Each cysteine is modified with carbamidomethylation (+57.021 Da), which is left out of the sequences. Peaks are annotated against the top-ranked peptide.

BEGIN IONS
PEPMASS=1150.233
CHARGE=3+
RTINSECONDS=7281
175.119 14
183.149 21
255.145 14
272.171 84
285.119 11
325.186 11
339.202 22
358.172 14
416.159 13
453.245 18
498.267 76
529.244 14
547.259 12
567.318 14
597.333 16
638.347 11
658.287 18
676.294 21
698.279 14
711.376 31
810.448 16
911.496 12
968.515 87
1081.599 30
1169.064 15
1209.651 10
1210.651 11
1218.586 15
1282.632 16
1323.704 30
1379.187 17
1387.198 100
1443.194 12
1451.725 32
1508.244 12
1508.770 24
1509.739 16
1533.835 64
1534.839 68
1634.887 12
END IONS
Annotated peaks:
175.119 y1
255.145 y2-NH3
272.171 y2
285.119 b4-H2O
325.186 internal PIN
339.202 internal PIQ
416.159 b5-H2O
453.245 internal PINQ
498.267 y4
529.244 b6-H2O
547.259 b6
597.333 y5
658.287 b7-H2O
676.294 b7
711.376 y6
810.448 y7
911.496 y8
968.515 y9
1081.599 y10
1209.651 y11
1210.651 y11 M+1
1323.704 y12
1387.198 y25++
1443.194 y26-NH3++
1451.725 y26++
1508.244 y27++
1533.835 y14
1534.839 y14 M+1
1634.887 y15
Putative IDs:
1. ASGSMLEPIQVEAYGQMTPINQIGTVNVPEPR and a sodium ion in place of a proton (+21.982 Da), position not fixed by the fragments (confidence 90%)
Species: Ruegeria pomeroyi
Measured neutral mass: 3447.677 Da

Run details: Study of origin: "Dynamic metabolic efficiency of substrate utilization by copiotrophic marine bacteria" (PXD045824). Species listed for the study: Alteromonas macleodii and Ruegeria pomeroyi DSS-3. Experimental condition: strain: DSS-3; material: cells; medium: acetate. The proteins had been digested by trypsin. Acquisition was done on Orbitrap Fusion.